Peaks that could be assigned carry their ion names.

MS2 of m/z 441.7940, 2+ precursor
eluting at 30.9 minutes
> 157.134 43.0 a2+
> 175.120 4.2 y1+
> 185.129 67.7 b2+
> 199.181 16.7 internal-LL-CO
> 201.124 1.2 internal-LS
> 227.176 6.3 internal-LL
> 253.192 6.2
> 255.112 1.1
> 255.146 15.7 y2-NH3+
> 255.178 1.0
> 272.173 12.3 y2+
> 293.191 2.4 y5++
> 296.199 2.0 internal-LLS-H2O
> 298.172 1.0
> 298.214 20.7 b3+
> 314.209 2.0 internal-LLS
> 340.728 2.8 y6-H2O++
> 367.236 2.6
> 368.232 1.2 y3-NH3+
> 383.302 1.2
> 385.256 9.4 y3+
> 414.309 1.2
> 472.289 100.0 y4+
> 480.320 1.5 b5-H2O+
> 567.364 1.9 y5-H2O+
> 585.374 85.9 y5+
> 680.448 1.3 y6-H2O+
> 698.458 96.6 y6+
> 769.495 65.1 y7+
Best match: IALLSIPR 99%
Elemental formula: C41H75N11O10 | Precursor error: +4.1 ppm | Cleavages seen: 7 of 7 | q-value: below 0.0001 | Source protein: Transcriptional attenuator, LytR family (SAMN02745219_02173, A0A1M6I0U6) | Neutral mass: 881.573 Da | Residues the ladder does not order: none

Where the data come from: The origin of the sample is Desulfofundulus sp. TPOSR. Conditions of this sample: strain: TPOSR (DSM 110707); genome: GCF_011393055.1; material: cells; treatment: lactate (20 mM) as electron donor; time: mid-exponential phase. The protein sample was treated with trypsin for digestion. Run on Orbitrap Exploris 480, fragmented with HCD.